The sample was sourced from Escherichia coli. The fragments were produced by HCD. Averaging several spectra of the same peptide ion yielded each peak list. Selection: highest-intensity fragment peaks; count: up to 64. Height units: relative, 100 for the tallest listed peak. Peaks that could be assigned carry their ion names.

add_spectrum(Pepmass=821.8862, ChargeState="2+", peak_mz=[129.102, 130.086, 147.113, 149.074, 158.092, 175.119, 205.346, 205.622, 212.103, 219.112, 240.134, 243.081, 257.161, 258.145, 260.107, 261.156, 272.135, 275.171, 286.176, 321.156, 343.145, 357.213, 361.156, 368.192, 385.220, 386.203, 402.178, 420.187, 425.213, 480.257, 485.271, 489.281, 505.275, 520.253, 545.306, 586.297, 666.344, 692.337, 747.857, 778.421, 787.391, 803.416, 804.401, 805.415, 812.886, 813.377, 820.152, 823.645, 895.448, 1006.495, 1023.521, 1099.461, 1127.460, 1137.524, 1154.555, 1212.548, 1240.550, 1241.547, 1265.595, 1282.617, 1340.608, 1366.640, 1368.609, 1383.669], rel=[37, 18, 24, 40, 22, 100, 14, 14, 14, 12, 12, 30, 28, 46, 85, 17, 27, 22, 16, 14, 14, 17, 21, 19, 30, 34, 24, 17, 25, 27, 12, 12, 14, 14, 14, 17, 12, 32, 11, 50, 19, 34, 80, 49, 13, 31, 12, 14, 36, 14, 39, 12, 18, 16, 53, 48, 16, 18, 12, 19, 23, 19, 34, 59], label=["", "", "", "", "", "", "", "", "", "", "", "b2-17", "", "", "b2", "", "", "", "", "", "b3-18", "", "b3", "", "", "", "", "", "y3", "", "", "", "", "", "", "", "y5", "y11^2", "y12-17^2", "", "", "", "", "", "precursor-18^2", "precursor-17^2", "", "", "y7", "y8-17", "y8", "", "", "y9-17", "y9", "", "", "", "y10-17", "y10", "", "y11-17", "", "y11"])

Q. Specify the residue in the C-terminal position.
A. That is lysine (K).

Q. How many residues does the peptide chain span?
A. 13 residues long.

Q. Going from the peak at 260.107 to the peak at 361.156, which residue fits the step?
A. Observed 101.049, residue mass 101.048, matched to threonine (T).

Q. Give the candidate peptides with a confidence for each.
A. MQTQMQTQQIQQK + a sodium ion in place of a proton (+21.982 Da) (site open) [99%]

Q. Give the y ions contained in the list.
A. y3, y5, y7, y8, y9, y10 and y11.

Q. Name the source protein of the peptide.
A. Uncharacterized protein YhhA (yhhA, P0ADX7), residues 39 to 51.